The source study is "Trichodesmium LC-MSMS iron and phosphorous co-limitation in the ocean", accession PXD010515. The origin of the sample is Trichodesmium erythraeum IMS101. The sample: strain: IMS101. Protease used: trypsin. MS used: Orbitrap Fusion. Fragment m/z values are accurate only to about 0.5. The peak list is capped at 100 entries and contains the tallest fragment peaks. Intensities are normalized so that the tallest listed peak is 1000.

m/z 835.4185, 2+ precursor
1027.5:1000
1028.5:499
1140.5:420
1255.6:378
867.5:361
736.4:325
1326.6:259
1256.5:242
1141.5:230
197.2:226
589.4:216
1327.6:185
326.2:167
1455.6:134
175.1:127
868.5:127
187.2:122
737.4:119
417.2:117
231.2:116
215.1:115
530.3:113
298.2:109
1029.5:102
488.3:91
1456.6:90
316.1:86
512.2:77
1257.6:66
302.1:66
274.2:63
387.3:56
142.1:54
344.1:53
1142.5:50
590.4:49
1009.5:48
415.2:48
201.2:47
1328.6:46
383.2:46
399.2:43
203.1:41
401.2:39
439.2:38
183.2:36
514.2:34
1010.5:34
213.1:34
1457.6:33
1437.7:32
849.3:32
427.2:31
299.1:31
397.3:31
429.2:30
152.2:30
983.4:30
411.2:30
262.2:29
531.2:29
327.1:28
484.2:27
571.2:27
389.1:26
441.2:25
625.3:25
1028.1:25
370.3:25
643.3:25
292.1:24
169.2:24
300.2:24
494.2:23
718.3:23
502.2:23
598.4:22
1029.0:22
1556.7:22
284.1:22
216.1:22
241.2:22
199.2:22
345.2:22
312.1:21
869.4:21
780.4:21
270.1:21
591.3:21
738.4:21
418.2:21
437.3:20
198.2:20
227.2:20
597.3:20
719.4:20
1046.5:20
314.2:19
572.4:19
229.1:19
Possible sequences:
#1 LTEADIC(cam)MFTTLVR | 99%
Modified residues: carbamidomethylation on C7
Elemental formula: C72H120N18O23S2
Mass error: +0.6 ppm
Share of listed intensity explained: 68%
Bonds covered: 12 of 13
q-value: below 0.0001
Protein: Glutathione S-transferase-like (Tery_4511, Q10W78)
Neutral mass: 1668.822 Da
Annotated peaks:
175.1,y1+
187.2,a2+
197.2,b2-H2O+
215.1,b2+
274.2,y2+
316.1,a3+
326.2,b3-H2O+
344.1,b3+
370.3,y3-NH3+
397.3,b4-H2O+
415.2,b4+
488.3,y4+
502.2,a5+
512.2,b5-H2O+
514.2,y8++
530.3,b5+
531.2,b5+ iso1
589.4,y5+
590.4,y5+ iso1
625.3,b6-H2O+
643.3,b6+
718.3,y6-H2O+
736.4,y6+
737.4,y6+ iso1
867.5,y7+
868.5,y7+ iso1
1009.5,y8-H2O+
1027.5,y8+
1140.5,y9+
1141.5,y9+ iso1
1255.6,y10+
1256.5,y10+ iso1
1326.6,y11+
1327.6,y11+ iso1
1437.7,y12-H2O+
1455.6,y12+
1456.6,y12+ iso1
1556.7,y13+